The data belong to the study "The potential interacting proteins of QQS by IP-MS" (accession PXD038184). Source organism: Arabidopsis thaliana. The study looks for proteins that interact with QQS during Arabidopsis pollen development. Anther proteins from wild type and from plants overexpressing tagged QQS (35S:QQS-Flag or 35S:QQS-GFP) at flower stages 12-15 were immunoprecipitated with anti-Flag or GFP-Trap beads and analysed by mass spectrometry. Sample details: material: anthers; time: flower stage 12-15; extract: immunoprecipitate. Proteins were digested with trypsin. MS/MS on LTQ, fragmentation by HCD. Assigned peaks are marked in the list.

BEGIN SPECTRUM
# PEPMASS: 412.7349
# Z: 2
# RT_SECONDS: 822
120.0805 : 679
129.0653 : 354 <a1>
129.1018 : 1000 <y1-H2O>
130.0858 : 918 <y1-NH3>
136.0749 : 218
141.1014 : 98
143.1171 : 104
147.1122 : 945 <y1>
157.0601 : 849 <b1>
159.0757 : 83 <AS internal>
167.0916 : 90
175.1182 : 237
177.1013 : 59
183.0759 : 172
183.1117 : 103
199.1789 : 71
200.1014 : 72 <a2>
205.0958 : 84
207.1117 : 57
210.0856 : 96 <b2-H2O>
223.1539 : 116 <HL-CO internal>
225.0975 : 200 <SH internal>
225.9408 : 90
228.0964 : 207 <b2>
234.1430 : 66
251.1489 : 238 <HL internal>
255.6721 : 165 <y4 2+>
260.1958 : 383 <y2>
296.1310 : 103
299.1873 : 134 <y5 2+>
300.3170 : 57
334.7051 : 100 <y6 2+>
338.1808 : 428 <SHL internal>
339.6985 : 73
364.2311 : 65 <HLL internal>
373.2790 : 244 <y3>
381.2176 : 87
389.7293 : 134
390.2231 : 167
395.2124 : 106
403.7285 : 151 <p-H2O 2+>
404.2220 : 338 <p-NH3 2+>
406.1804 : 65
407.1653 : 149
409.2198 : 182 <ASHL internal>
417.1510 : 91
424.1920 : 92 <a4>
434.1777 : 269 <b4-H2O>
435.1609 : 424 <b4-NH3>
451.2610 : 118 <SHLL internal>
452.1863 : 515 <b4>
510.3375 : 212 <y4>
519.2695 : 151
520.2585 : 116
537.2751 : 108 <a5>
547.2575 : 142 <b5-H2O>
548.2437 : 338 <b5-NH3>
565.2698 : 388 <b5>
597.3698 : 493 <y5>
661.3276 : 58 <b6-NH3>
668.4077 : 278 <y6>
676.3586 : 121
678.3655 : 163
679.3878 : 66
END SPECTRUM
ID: (+27.99)-QASHLLK 0.85
Modified residues: formylation on the N-terminus; Chemical formula: C36H61N11O11; Precursor error: +0.1 ppm; Matched intensity: 74%; Backbone bonds with an ion: 6 of 6; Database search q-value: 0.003